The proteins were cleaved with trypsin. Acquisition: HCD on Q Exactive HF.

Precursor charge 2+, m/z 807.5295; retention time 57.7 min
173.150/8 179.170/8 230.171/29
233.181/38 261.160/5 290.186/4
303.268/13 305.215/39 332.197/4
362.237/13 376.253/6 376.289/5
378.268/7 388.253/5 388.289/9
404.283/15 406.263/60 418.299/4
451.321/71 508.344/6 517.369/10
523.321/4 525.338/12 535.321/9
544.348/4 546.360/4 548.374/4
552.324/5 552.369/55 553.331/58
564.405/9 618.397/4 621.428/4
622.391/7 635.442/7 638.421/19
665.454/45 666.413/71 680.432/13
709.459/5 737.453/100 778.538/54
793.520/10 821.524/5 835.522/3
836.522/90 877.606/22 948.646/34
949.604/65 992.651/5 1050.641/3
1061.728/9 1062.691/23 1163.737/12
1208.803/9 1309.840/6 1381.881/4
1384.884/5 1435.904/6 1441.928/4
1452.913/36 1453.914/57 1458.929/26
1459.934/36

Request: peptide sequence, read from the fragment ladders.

For the precursor at m/z 807.5295 in charge state 2+, the neutral mass is 1613.044 Da.

With water plus a proton (19.018) as the starting point, the y ladder from the C-terminus reads:
y1 451.321: +432.303 = K(+304.21)
y2 552.369: +101.048 = T
y3 665.454: +113.085 = L/I
y4 778.538: +113.084 = L/I
y5 877.606: +99.068 = V
y6 948.646: +71.040 = A
y7 1061.728: +113.082 = L/I
y8 1208.803: +147.075 = F
Difference between MH+ and the last y ion: 405.25 = T with the terminal +304.21

b ladder (N-terminus first), start = proton (1.007):
b1 406.263: +405.256 = T with the terminal +304.21
b2 553.331: +147.068 = F
b3 666.413: +113.082 = L/I
b4 737.453: +71.040 = A
b5 836.522: +99.069 = V
b6 949.604: +113.082 = L/I
b7 1062.691: +113.087 = L/I
b8 1163.737: +101.046 = T
From: last b ion; to: whole peptide (MH+ - H2O); difference: 432.30 = K(+304.21)

The peptide comes out as [TMTpro]-TFIAVLLTK[TMTpro], calculated mass 1613.041 Da. The mass differences alone cannot distinguish L from I.

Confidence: high
Labelled peaks: b4 at 737.453, b5 at 836.522, b3 at 666.413, y1 at 451.321, b6 at 949.604, b1 at 406.263, b2 at 553.331, y2 at 552.369, y4 at 778.538, y3 at 665.454, intact tag at 305.215, y6 at 948.646, b7 at 1062.691, y5 at 877.606, a3 at 638.421, a2 at 525.338, b8 at 1163.737, y8 at 1208.803, y7 at 1061.728, b2-H2O at 535.321, a1 at 378.268, internal FI at 261.160, a4 at 709.459, internal FIA at 332.197